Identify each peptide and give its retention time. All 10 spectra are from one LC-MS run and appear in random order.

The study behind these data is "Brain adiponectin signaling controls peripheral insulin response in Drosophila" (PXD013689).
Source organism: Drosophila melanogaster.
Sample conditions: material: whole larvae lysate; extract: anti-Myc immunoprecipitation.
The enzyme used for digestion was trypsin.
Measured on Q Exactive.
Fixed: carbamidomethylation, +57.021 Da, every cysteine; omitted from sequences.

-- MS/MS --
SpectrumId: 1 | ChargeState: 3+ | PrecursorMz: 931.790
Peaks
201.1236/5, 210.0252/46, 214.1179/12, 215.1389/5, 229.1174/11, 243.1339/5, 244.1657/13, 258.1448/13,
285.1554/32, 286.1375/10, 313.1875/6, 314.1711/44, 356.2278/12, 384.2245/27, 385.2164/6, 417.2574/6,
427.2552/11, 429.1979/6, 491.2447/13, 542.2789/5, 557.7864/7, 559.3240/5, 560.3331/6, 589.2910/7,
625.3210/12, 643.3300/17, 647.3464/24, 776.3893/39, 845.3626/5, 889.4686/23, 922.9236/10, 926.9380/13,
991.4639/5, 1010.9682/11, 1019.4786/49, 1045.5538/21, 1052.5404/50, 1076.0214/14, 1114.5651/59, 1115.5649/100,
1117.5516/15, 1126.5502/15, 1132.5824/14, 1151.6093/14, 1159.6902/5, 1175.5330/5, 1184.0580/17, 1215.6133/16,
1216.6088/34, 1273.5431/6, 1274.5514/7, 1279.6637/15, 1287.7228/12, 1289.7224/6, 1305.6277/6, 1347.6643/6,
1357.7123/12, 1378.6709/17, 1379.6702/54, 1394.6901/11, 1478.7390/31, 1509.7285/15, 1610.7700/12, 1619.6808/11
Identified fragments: y3 417.2574 | y5 647.3464 | y6 776.3893 | y7 889.4686 | y8 1052.5404 | y9 1151.6093 | y10 1279.6637 | y11 1394.6901 | y12 1509.7285 | y13 1610.7700 | y15 2+ 926.9380 | y17 2+ 1019.4786 | y18 2+ 1076.0214 | y19 2+ 1126.5502 | y20 2+ 1184.0580 | b3 314.1711 | b4 427.2552 | b5 542.2789 | b6 643.3300 | y17-NH3 2+ 1010.9682 | y20-NH3 2+ 1175.5330 | b6-H2O 625.3210 | internal AELD 429.1979
Top candidate: IAELDTLGQNQTDDQVYIETENKR
Chance of being right: 0.99
Elution time: 107.6 minutes

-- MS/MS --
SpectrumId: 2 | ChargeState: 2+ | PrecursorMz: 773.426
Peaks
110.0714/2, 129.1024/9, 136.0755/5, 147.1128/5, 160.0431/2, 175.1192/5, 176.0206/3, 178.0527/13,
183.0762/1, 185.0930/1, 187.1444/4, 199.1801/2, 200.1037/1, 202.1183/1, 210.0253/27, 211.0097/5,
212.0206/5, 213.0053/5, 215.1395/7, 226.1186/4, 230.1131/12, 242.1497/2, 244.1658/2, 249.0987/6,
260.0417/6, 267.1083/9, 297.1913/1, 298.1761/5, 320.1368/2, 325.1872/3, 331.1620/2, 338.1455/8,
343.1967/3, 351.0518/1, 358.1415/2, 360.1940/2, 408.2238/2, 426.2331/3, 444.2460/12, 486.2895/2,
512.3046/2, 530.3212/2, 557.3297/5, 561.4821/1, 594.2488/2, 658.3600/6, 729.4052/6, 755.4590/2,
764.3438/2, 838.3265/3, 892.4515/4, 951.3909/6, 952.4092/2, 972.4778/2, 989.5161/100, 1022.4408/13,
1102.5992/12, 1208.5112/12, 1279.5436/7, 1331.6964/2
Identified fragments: y1 175.1192 | y3 360.1940 | y7 658.3600 | y8 729.4052 | y9 892.4515 | y10 989.5161 | y11 1102.5992 | y13 1331.6964 | b2 215.1395 | b4 444.2460 | b5 557.3297 | y10-NH3 972.4778 | b3-H2O 298.1761 | b4-H2O 426.2331 | a2 187.1444 | internal TQ-CO 202.1183 | internal TQ 230.1131 | internal QL 242.1497 | internal TQL-H2O 325.1872 | internal TTQ 331.1620 | internal TQL 343.1967 | Imm-Y 136.0755
Top candidate: ITTQLPYAGVAAANR
Chance of being right: 0.99
Likely co-fragmented peptide: EHAWALEDCVCR [z=2] - b2 267.1083 | b3 338.1455 | y4 594.2488 | b8 952.4092 | y8 1022.4408 | y9 1208.5112
Elution time: 95.0 minutes

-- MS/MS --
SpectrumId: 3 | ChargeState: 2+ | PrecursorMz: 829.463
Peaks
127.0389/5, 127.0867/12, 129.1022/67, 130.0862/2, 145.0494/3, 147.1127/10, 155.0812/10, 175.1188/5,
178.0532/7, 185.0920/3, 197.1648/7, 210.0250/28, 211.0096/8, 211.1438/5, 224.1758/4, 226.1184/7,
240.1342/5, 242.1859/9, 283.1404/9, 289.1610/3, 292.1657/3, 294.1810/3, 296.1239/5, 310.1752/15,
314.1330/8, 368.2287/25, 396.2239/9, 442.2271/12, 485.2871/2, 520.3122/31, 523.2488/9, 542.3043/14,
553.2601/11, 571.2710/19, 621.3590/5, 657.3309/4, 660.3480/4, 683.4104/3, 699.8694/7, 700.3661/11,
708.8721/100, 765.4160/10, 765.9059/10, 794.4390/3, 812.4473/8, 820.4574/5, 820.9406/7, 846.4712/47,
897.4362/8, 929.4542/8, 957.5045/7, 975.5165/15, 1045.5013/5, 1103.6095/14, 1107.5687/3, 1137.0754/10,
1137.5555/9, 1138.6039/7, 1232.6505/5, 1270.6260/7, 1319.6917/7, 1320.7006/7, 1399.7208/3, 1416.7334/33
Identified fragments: y1 147.1127 | y2 310.1752 | y4 520.3122 | y5 621.3590 | y7 846.4712 | y8 975.5165 | y9 1103.6095 | y10 1232.6505 | y11 1319.6917 | y11 2+ 660.3480 | y12 1416.7334 | y12 2+ 708.8721 | y13 2+ 765.4160 | b2 242.1859 | b6 683.4104 | b7 812.4473 | b10 1138.6039 | y1-H2O 129.1022 | y1-NH3 130.0862 | y2-H2O 292.1657 | y8-H2O 957.5045 | y12-NH3 1399.7208 | y12-H2O 2+ 699.8694 | y12-NH3 2+ 700.3661 | b2-H2O 224.1758 | b7-H2O 794.4390 | precursor-H2O 2+ 820.4574 | precursor-NH3 2+ 820.9406 | internal PS 185.0920 | internal LP 211.1438 | internal PQ 226.1184 | internal PSE-H2O 296.1239 | internal PSE 314.1330 | internal PSEK 442.2271 | internal PSEKE 571.2710 | y11 isotope 1320.7006
Top candidate: KLPSEKEPQTPLYK
Chance of being right: 0.99
Elution time: 75.0 minutes

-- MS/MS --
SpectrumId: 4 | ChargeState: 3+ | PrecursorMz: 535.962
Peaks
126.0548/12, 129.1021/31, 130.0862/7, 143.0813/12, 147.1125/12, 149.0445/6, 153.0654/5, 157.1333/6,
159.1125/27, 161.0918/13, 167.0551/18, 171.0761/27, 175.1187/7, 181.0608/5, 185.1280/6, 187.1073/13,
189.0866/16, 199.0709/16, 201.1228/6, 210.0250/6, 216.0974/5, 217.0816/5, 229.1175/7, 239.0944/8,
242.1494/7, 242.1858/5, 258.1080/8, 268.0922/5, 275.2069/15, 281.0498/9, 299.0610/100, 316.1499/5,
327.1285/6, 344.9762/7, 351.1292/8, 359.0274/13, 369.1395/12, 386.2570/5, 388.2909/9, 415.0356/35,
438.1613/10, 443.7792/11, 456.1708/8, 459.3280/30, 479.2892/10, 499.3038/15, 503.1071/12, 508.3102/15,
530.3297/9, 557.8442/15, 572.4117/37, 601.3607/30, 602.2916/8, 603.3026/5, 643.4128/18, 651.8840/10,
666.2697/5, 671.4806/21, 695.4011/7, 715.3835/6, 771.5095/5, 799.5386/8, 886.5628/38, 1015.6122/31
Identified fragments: y1 147.1125 | y2 275.2069 | y3 388.2909 | y4 459.3280 | y5 572.4117 | y6 671.4806 | y7 799.5386 | y8 886.5628 | y9 1015.6122 | y9 2+ 508.3102 | y10 2+ 557.8442 | y11 2+ 601.3607 | y12 2+ 651.8840 | y13 2+ 695.4011 | b2 217.0816 | y1-H2O 129.1021 | y1-NH3 130.0862 | y9-H2O 2+ 499.3038 | b2-H2O 199.0709 | a2 189.0866 | internal SVE 316.1499
Top candidate: ESSTSVESQVIALKK
Chance of being right: 0.99
Elution time: 83.0 minutes

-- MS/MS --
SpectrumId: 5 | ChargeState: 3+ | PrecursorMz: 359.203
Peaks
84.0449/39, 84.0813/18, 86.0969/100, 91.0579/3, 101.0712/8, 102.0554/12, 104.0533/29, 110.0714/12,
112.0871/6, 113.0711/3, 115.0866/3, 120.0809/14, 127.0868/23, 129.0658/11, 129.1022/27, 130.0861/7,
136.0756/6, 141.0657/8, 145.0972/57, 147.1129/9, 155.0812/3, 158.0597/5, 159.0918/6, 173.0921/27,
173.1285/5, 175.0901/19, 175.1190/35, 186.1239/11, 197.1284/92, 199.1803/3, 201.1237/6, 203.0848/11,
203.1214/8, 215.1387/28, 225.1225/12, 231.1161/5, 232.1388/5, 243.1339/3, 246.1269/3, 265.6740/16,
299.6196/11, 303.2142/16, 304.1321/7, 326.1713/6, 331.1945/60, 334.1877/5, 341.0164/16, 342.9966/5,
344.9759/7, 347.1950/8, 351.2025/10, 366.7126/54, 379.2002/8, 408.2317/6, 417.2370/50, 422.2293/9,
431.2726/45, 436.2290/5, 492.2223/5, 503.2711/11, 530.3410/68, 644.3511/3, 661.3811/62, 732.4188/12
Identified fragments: y1 175.1190 | y2 303.2142 | y3 431.2726 | y4 530.3410 | y4 2+ 265.6740 | y5 661.3811 | y5 2+ 331.1945 | y6 732.4188 | y6 2+ 366.7126 | y7 2+ 417.2370 | b2 243.1339 | y5-NH3 644.3511 | y7-H2O 2+ 408.2317 | b2-H2O 225.1225 | b3-H2O 326.1713 | a1 102.0554 | a2 215.1387 | internal TA-CO 145.0972 | internal TA-H2O 155.0812 | internal TA 173.0921 | internal AM-CO 175.0901 | internal AM 203.0848 | internal MV-CO 203.1214 | internal MV 231.1161 | internal TAM 304.1321 | Imm-E-H2O 84.0449 | Imm-K-NH3 84.0813 | Imm-L/I 86.0969 | Imm-Q 101.0712 | Imm-M 104.0533 | Imm-R-NH3 112.0871
Top candidate: ELTAMVQKR
Chance of being right: 0.99
Elution time: 49.5 minutes

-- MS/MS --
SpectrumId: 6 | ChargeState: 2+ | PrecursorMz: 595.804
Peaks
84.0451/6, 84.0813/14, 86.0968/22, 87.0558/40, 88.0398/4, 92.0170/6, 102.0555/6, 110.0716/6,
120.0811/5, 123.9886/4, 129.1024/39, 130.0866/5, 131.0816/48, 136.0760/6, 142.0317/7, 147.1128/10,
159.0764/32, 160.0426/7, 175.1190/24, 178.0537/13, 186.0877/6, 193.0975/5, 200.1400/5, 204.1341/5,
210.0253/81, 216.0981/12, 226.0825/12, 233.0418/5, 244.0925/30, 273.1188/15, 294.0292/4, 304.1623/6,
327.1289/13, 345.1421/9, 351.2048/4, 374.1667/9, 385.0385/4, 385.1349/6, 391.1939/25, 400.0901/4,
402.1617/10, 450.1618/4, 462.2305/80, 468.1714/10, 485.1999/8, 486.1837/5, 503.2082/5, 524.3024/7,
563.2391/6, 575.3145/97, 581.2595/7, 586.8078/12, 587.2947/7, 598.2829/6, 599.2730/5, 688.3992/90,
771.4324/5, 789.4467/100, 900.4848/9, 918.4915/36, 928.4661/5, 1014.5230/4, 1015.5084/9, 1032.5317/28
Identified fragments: y1 175.1190 | y2 304.1623 | y3 391.1939 | y4 462.2305 | y5 575.3145 | y6 688.3992 | y7 789.4467 | y8 918.4915 | y9 1032.5317 | b2 159.0764 | b3 273.1188 | b4 402.1617 | b5 503.2082 | y3-NH3 374.1667 | y7-H2O 771.4324 | y8-H2O 900.4848 | y9-H2O 1014.5230 | y9-NH3 1015.5084 | b4-NH3 385.1349 | b5-H2O 485.1999 | b5-NH3 486.1837 | b6-H2O 598.2829 | b6-NH3 599.2730 | a2 131.0816 | precursor-NH3 2+ 587.2947 | internal AN 186.0877 | internal NE-CO 216.0981 | internal NE-H2O 226.0825 | internal NE 244.0925 | internal NET-H2O 327.1289 | internal NET 345.1421 | Imm-E-H2O 84.0451 | Imm-L/I 86.0968 | Imm-N 87.0558 | Imm-E 102.0555
Top candidate: SANETLIASER
Chance of being right: 0.99
Elution time: 57.9 minutes

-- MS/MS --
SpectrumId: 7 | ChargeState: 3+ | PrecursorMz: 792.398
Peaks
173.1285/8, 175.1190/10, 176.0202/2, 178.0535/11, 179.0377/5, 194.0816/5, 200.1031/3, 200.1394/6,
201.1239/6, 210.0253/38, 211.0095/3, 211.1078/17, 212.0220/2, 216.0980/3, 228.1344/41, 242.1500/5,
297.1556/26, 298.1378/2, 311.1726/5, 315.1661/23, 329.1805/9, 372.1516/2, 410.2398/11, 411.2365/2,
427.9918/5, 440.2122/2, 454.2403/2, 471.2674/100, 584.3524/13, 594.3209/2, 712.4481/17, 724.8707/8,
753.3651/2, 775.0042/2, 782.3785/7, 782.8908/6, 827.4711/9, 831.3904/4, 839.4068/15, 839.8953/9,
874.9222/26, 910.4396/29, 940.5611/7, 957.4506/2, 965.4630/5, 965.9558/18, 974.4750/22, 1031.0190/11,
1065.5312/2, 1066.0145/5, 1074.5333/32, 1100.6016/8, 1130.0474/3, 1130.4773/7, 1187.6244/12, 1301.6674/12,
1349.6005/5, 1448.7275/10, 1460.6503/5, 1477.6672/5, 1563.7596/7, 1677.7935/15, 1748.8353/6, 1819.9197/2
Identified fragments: y1 175.1190 | y4 471.2674 | y5 584.3524 | y6 712.4481 | y7 827.4711 | y8 940.5611 | y9 1100.6016 | y10 1187.6244 | y10 2+ 594.3209 | y11 1301.6674 | y12 1448.7275 | y12 2+ 724.8707 | y13 1563.7596 | y13 2+ 782.3785 | y14 1677.7935 | y14 2+ 839.4068 | y15 1748.8353 | y15 2+ 874.9222 | y16 2+ 910.4396 | y17 2+ 974.4750 | y18 2+ 1031.0190 | b2 228.1344 | b3 315.1661 | b10 1074.5333 | y4-NH3 454.2403 | y17-H2O 2+ 965.4630 | y17-NH3 2+ 965.9558 | y19-H2O 2+ 1065.5312 | y19-NH3 2+ 1066.0145 | y20-NH3 2+ 1130.0474 | b2-NH3 211.1078 | b3-H2O 297.1556 | b3-NH3 298.1378 | b4-H2O 410.2398 | a2 200.1394 | internal SI-CO 173.1285 | internal QA 200.1031 | internal SI 201.1239 | internal QS 216.0980 | internal IQ 242.1500 | internal QSI-H2O 311.1726 | internal QSI 329.1805 | internal AAND 372.1516
Top candidate: VQSIQAANDFNSCLDKIPAQR
Chance of being right: 0.99
Elution time: 106.3 minutes

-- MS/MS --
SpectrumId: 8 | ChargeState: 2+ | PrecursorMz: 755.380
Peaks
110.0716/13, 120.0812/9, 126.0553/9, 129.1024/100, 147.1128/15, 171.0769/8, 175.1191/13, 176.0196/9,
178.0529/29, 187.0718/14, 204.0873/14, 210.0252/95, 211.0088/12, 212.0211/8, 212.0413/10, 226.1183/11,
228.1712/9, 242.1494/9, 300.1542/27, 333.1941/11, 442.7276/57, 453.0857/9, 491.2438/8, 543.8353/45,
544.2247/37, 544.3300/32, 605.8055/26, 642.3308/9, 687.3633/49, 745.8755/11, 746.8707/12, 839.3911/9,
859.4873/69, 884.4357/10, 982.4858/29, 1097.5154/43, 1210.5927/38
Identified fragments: y1 147.1128 | y4 491.2438 | y6 687.3633 | y9 982.4858 | y10 1097.5154 | y11 1210.5927 | y11 2+ 605.8055 | b2 187.0718 | b3 300.1542 | y1-H2O 129.1024 | precursor-NH3 2+ 746.8707 | Imm-H 110.0716
Top candidate: DAILDGTHPVTQDK
Chance of being right: 0.99
Elution time: 65.0 minutes

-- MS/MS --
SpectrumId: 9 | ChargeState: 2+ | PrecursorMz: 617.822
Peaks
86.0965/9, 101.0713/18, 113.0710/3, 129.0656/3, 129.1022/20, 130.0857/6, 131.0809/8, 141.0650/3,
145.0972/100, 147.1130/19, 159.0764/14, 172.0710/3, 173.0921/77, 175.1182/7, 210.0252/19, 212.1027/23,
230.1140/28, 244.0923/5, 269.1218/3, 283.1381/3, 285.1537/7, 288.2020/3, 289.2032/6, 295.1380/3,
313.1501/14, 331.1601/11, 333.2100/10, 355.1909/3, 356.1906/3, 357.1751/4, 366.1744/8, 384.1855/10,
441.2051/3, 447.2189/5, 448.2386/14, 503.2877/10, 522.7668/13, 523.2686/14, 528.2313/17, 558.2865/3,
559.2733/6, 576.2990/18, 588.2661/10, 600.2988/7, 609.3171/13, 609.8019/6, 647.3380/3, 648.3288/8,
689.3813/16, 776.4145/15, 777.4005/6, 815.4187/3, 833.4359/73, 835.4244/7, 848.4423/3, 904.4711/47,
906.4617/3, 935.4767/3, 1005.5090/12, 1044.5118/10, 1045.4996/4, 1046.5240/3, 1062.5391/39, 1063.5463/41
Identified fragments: y1 147.1130 | y3 333.2100 | y4 448.2386 | y5 576.2990 | y6 689.3813 | y7 776.4145 | y8 833.4359 | y9 904.4711 | y10 1005.5090 | y11 1062.5391 | b2 173.0921 | b3 230.1140 | b4 331.1601 | y1-H2O 129.1022 | y1-NH3 130.0857 | y5-H2O 558.2865 | y5-NH3 559.2733 | y8-H2O 815.4187 | y11-H2O 2+ 522.7668 | b3-H2O 212.1027 | b4-H2O 313.1501 | b5-H2O 384.1855 | b6-H2O 441.2051 | a2 145.0972 | internal AG 129.0656 | internal GT-CO 131.0809 | internal GT-H2O 141.0650 | internal GT 159.0764 | internal QD 244.0923 | internal IQD 357.1751 | Imm-L/I 86.0965 | Imm-Q 101.0713 | y11-H2O 2+ isotope 523.2686 | y11 isotope 1063.5463
Top candidate: TAGTAGSIQDSVK
Chance of being right: 0.90
Elution time: 49.0 minutes

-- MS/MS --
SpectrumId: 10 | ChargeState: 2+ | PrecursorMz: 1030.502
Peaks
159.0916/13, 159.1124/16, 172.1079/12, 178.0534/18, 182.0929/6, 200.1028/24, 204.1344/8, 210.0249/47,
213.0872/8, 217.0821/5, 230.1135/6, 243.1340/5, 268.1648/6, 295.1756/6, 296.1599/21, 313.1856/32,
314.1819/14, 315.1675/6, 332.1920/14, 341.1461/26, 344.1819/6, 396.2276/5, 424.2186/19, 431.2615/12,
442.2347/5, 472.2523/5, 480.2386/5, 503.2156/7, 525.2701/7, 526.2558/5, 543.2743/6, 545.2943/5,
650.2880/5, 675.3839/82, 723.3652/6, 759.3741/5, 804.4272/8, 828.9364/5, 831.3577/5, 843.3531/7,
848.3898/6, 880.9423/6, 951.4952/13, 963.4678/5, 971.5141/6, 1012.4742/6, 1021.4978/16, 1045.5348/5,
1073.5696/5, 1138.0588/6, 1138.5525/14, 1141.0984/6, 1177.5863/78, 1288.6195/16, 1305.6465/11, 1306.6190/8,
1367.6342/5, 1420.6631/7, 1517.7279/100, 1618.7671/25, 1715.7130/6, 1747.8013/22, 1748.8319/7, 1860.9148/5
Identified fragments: y2 204.1344 | y3 332.1920 | y4 431.2615 | y6 675.3839 | y7 804.4272 | y8 951.4952 | y10 1177.5863 | y11 1305.6465 | y12 1420.6631 | y13 1517.7279 | y13 2+ 759.3741 | y14 1618.7671 | y15 1747.8013 | y16 1860.9148 | b2 200.1028 | b3 313.1856 | b4 442.2347 | b5 543.2743 | y3-H2O 314.1819 | y3-NH3 315.1675 | y11-NH3 1288.6195 | b2-H2O 182.0929 | b3-H2O 295.1756 | b3-NH3 296.1599 | b4-H2O 424.2186 | b5-H2O 525.2701 | b5-NH3 526.2558 | b12-H2O 1367.6342 | a2 172.1079 | precursor-H2O 2+ 1021.4978 | internal PD 213.0872 | internal IE 243.1340 | internal PDQ 341.1461 | internal IET 344.1819 | internal PFVQ 472.2523 | internal PEFE 503.2156
Top candidate: QAIETPDQPEFEPFVQGK
Chance of being right: 0.99
Elution time: 120.7 minutes